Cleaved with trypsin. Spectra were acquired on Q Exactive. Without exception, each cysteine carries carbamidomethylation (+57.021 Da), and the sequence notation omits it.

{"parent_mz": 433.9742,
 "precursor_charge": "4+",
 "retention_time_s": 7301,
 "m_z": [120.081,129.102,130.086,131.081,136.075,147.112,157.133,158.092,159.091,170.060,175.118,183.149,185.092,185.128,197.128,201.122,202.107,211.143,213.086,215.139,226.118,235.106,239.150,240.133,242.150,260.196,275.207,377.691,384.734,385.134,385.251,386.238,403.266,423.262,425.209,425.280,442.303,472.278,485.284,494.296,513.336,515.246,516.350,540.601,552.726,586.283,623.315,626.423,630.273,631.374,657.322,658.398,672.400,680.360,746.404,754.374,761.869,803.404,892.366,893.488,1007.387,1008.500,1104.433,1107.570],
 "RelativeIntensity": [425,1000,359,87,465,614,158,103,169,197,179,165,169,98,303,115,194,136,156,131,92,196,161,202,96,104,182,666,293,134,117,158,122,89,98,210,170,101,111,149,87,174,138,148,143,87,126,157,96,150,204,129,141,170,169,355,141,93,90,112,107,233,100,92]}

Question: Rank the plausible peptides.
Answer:
1) IPDGDKVDFDDIQKK [confident, 99%]

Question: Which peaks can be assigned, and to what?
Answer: 147.112 y1 | 275.207 y2 | 403.266 y3 | 516.350 y4 | 631.374 y5 | 746.404 y6 | 1008.500 y8 | 1107.570 y9 | 761.869 y13^2 | 540.601 y14^3 | 211.143 b2 | 129.102 y1-H2O | 130.086 y1-NH3 | 386.238 y3-NH3 | 183.149 a2 | 385.134 internal-PDGD | 120.081 immonium F

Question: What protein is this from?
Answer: Troponin T type 3b (Skeletal, fast) isoform X2 (tnnt3b, A0AB32TXX1), residues 92 to 106.

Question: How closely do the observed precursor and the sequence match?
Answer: Calculated m/z: 433.9743; error: -0.1 ppm.

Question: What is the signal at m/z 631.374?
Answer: That's y5 at m/z 631.374, in other words the last 5 residues (DIQKK), charge 1+.